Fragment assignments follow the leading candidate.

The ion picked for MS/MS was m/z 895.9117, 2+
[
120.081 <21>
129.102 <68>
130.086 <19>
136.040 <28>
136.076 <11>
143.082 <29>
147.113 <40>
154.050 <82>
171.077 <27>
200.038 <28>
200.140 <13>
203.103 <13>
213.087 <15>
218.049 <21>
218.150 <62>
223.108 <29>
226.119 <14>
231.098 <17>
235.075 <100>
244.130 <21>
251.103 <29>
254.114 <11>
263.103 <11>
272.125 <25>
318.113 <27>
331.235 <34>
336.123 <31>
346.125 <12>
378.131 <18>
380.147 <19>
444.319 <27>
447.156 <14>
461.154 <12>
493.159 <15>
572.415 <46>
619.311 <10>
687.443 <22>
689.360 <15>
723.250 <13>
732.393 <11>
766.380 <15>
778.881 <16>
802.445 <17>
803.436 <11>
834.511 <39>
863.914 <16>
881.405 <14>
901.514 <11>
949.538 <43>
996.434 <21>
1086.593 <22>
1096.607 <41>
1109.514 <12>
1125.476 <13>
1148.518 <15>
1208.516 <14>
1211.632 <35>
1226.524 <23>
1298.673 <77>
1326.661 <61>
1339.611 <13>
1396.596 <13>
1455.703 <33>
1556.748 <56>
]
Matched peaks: 147.113 y(1) | 218.150 y(2) | 331.235 y(3) | 444.319 y(4) | 572.415 y(5) | 687.443 y(6) | 834.511 y(7) | 949.538 y(8) | 1096.607 y(9) | 1211.632 y(10) | 1326.661 y(11) | 1455.703 y(12) | 1556.748 y(13) | 778.881 y(13)++ | 235.075 b(2) | 336.123 b(3) | 129.102 y(1)-H2O | 130.086 y(1)-NH3 | 200.140 y(2)-H2O | 171.077 b(2)-CH4SO | 272.125 b(3)-CH4SO | 318.113 b(3)-H2O | 447.156 b(4)-H2O | 1396.596 b(12)-CH4SO | 863.914 precursor-CH4SO++ | 203.103 internal-TE-CO | 213.087 internal-TE-H2O | 231.098 internal-TE | 244.130 internal-DK | 263.103 internal-DF | 346.125 internal-TED | 378.131 internal-M(+15.99)TE | 461.154 internal-TEDD | 493.159 internal-M(+15.99)TED | 120.081 immonium F
First choice: SM(+15.99)TEDDFDFDKLLAK (99%)
Mods: oxidation on M2
Calculated monoisotopic mass: 1789.8080 Da
Share of listed intensity explained: 63%
Bond coverage: 13 of 14
Order taken from the database: S1-M2

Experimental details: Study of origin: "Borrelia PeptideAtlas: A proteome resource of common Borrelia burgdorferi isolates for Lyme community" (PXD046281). Sample from Borreliella burgdorferi. Sample details: run type: fraction series; strain: B31-5A4; extract: total proteome, high pH reversed-phase fractionation; fraction: fraction 13.